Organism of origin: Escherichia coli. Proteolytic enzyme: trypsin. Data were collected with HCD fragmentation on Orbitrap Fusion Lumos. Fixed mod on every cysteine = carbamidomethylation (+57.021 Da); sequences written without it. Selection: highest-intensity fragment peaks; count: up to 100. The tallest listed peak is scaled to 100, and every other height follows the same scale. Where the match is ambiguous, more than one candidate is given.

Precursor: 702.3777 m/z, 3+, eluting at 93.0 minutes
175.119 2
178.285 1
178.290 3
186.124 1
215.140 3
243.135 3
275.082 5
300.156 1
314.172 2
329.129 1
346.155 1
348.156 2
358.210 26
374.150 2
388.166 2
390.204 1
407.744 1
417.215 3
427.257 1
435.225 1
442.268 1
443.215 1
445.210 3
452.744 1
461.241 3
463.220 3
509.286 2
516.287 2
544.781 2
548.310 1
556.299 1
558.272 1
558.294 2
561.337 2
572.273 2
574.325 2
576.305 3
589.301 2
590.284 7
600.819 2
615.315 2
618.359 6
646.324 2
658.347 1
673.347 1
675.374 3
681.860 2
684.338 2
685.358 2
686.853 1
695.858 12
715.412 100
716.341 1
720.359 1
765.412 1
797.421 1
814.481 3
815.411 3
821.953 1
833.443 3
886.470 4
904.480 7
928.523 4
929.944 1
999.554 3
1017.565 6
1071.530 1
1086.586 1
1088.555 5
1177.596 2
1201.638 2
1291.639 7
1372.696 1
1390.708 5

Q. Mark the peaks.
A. 175.119 (y1), 561.337 (y5), 618.359 (y6), 715.412 (y7), 358.210 (y7++), 814.481 (y8), 407.744 (y8++), 928.523 (y9), 1088.555 (y10), 544.781 (y10++), 1201.638 (y11), 765.412 (y15++), 821.953 (y16++), 243.135 (b2), 300.156 (b3), 463.220 (b4), 576.305 (b5), 720.359 (b7), 833.443 (b8), 904.480 (b9), 1017.565 (b10), 1177.596 (b11), 1291.639 (b12), 1390.708 (b13), 1071.530 (y10-NH3), 445.210 (b4-H2O), 558.294 (b5-H2O), 615.315 (b6-H2O), 886.470 (b9-H2O), 999.554 (b10-H2O), 1372.696 (b13-H2O), 215.140 (a2), 435.225 (a4), 548.310 (a5), 275.082 (internal CN), 374.150 (internal CNV), 388.166 (internal ICN)

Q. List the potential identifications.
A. ELGYLGSLAICNVPGSSLVR
Assignment confidence: 0.99

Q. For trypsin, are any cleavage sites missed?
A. Count: 0.